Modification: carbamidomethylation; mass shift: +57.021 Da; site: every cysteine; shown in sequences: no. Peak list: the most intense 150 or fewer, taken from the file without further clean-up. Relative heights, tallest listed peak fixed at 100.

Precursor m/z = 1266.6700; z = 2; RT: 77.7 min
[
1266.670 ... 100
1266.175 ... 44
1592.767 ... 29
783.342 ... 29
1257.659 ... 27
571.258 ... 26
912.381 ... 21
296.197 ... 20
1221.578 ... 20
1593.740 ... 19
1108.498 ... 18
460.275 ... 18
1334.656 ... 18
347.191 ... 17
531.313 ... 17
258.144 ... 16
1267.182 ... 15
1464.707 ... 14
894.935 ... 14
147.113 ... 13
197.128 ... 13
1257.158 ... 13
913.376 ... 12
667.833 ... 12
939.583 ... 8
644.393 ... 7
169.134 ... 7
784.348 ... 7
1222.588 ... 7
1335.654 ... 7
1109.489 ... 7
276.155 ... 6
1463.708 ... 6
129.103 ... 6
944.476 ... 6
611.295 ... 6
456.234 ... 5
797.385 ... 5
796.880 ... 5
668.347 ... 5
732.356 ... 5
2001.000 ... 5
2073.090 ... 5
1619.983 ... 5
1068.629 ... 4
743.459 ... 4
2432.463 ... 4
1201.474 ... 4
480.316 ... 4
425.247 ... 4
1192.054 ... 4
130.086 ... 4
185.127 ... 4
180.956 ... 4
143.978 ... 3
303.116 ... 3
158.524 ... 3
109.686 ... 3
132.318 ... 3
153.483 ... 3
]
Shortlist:
  (carb)-AWRDPDEPVLLEEPVVLALAEK, probability 60%
Peaks accounted for: y1-H2O+ 129.10; y1-NH3+ 130.09; y1+ 147.11; y2-H2O+ 258.14; y2+ 276.16; int PVV 296.20; y3+ 347.19; y4+ 460.28; int PVVLA 480.32; y5+ 531.31; y6+ 644.39; y7+ 743.46; y9+ 939.58; y10+ 1068.63; p-H2O++ 1257.66; p++ 1266.67; b12+ 1464.71; b13+ 1593.74

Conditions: Organism(s): Homo sapiens. Digest: trypsin. Spectrometer: Q Exactive HF.